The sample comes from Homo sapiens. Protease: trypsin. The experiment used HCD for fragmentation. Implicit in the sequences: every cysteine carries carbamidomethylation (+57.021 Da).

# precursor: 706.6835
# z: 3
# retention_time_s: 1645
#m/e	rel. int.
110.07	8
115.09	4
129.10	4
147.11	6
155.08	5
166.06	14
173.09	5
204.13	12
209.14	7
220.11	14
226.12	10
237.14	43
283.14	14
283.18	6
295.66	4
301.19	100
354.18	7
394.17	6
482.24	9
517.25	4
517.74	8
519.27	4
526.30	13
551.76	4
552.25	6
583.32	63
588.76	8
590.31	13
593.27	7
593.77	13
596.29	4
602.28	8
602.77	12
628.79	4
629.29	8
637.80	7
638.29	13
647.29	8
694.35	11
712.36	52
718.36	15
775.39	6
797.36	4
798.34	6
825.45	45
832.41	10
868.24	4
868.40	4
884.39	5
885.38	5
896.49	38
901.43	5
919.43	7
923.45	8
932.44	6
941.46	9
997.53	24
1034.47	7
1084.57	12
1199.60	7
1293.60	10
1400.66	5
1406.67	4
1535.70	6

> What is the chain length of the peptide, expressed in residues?
Residue count: 23.

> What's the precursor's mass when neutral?
The calculation (m/z − 1.00728) × 3 returns 2117.029 Da.

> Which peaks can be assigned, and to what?
110.07 -> Imm-H; 129.10 -> y1-H2O; 147.11 -> y1; 155.08 -> PG internal; 173.09 -> TA internal; 204.13 -> y2; 209.14 -> a2; 226.12 -> PQ internal; 237.14 -> b2; 283.14 -> GPQ internal; 283.18 -> y3-H2O; 295.66 -> b7++; 301.19 -> y3; 354.18 -> PGAGA internal; 482.24 -> PGAGAQ internal; 517.74 -> b12++; 519.27 -> b6; 526.30 -> y5; 552.25 -> b13-H2O++; 583.32 -> y6; 590.31 -> b7; 602.77 -> b14-H2O++; 638.29 -> b15-H2O++; 647.29 -> b15++; 694.35 -> y7-H2O; 712.36 -> y7; 718.36 -> b8; 775.39 -> b9; 825.45 -> y8; 832.41 -> b10; 896.49 -> y9; 901.43 -> b11-H2O; 919.43 -> b11; 932.44 -> y21-H2O++; 941.46 -> y21++; 997.53 -> y10; 1034.47 -> b12; 1084.57 -> y11; 1199.60 -> y12; 1293.60 -> b15; 1400.66 -> y15; 1406.67 -> b16; 1535.70 -> b17

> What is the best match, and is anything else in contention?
{"VHPGAGAQGGSN(deam)STALEGPQPGK": "99%"}

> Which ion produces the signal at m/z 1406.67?
The ion observed at m/z 1406.67 is b16. It represents the first 16 residues (VHPGAGAQGGSNSTAL), charge 1+.

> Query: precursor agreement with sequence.
Using the theoretical m/z of 706.6785, one obtains an error of +7.0 ppm.

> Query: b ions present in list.
b2, b6, b7, b8, b9, b10, b11, b12, b15, b16 and b17.

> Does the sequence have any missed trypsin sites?
Missed cleavages: none.